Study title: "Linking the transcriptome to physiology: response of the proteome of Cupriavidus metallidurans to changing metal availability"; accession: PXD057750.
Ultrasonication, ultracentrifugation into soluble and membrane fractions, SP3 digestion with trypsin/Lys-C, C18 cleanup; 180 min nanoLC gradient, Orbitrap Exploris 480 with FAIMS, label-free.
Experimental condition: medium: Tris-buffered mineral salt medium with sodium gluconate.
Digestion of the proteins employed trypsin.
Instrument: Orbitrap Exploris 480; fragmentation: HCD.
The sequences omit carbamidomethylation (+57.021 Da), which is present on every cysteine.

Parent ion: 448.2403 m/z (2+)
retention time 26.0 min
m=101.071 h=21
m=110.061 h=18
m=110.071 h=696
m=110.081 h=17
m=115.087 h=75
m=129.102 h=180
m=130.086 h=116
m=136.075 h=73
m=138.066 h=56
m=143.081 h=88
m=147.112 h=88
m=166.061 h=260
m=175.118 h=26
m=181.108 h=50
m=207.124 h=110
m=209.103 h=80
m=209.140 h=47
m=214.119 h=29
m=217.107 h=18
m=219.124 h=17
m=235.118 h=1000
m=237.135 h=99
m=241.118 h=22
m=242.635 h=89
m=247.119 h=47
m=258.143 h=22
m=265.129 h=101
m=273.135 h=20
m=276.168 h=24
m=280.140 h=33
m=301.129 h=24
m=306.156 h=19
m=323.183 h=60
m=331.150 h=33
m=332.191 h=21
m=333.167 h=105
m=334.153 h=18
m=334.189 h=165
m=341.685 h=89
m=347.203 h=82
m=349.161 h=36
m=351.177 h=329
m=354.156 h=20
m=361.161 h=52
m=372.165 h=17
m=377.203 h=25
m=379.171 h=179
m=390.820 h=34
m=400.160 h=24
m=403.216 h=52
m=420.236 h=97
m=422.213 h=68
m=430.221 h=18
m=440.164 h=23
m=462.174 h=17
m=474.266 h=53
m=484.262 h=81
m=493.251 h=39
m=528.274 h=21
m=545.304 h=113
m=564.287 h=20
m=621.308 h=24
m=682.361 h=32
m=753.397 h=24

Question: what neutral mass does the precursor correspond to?
894.466 Da; that is (m/z − 1.00728) times 2.

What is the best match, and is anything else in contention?
AAAHAAAGQK - 0.99

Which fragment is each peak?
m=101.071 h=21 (imm. Q)
m=110.061 h=18 (?)
m=110.071 h=696 (imm. H)
m=110.081 h=17 (?)
m=115.087 h=75 (a2)
m=129.102 h=180 (y1-18)
m=130.086 h=116 (y1-17)
m=136.075 h=73 (?)
m=138.066 h=56 (?)
m=143.081 h=88 (b2)
m=147.112 h=88 (y1)
m=166.061 h=260 (?)
m=175.118 h=26 (?)
m=181.108 h=50 (?)
m=207.124 h=110 (?)
m=209.103 h=80 (?)
m=209.140 h=47 (?)
m=214.119 h=29 (b3)
m=217.107 h=18 (?)
m=219.124 h=17 (?)
m=235.118 h=1000 (?)
m=237.135 h=99 (?)
m=241.118 h=22 (?)
m=242.635 h=89 (?)
m=247.119 h=47 (?)
m=258.143 h=22 (y2-17)
m=265.129 h=101 (?)
m=273.135 h=20 (?)
m=276.168 h=24 (?)
m=280.140 h=33 (internal AAH)
m=301.129 h=24 (?)
m=306.156 h=19 (?)
m=323.183 h=60 (a4)
m=331.150 h=33 (?)
m=332.191 h=21 (y3)
m=333.167 h=105 (b4-18)
m=334.153 h=18 (?)
m=334.189 h=165 (?)
m=341.685 h=89 (y7(2+))
m=347.203 h=82 (?)
m=349.161 h=36 (?)
m=351.177 h=329 (b4)
m=354.156 h=20 (?)
m=361.161 h=52 (?)
m=372.165 h=17 (?)
m=377.203 h=25 (y8(2+))
m=379.171 h=179 (?)
m=390.820 h=34 (?)
m=400.160 h=24 (?)
m=403.216 h=52 (?)
m=420.236 h=97 (?)
m=422.213 h=68 (b5)
m=430.221 h=18 (?)
m=440.164 h=23 (?)
m=462.174 h=17 (?)
m=474.266 h=53 (y5)
m=484.262 h=81 (?)
m=493.251 h=39 (b6)
m=528.274 h=21 (y6-17)
m=545.304 h=113 (y6)
m=564.287 h=20 (b7)
m=621.308 h=24 (b8)
m=682.361 h=32 (y7)
m=753.397 h=24 (y8)

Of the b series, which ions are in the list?
b2, b3, b4, b5, b6, b7 and b8.

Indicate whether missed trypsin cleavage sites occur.
There are none.

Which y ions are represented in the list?
y1, y3, y5, y6, y7 and y8.